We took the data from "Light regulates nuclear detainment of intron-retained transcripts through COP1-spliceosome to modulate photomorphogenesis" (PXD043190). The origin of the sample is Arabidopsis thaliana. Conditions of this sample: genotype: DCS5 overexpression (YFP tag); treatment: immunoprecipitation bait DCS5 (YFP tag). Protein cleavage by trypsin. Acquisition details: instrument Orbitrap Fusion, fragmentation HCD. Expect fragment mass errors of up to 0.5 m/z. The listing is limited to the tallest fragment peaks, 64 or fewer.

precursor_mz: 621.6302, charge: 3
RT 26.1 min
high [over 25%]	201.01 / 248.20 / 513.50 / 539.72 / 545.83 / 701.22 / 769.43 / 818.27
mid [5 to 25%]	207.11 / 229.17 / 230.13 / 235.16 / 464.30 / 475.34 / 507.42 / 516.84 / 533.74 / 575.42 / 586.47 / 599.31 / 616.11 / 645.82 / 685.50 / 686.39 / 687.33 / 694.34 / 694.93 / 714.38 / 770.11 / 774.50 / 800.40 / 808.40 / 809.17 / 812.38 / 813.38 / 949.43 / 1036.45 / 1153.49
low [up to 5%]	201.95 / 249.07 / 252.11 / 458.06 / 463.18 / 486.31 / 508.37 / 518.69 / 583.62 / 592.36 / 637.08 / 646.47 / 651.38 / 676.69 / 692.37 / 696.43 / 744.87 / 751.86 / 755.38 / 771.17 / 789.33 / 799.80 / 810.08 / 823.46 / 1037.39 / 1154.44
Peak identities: a2 at 201.01, b2 at 229.17, y2-H2O at 230.13, y2 at 248.20, b4 at 463.18, y4 at 464.30, y8^2+ at 475.34, y14^3+ at 513.50, y9^2+ at 518.69, b15^3+ or y15-H2O^3+ at 539.72, y15^3+ or b11-H2O^2+ at 545.83, y5 at 592.36, b7-H2O at 696.43, y13^2+ at 701.22, b7 at 714.38, y6 at 755.38, y14^2+ at 769.43, b15^2+ at 808.40, y7 at 812.38, y7 isotope at 813.38, y15^2+ at 818.27, y8 at 949.43, y9 at 1036.45, y9 isotope at 1037.39
Top hit: DLPHGGHLSHGYQTDTK - 0.99
Cleavages seen: 11 of 16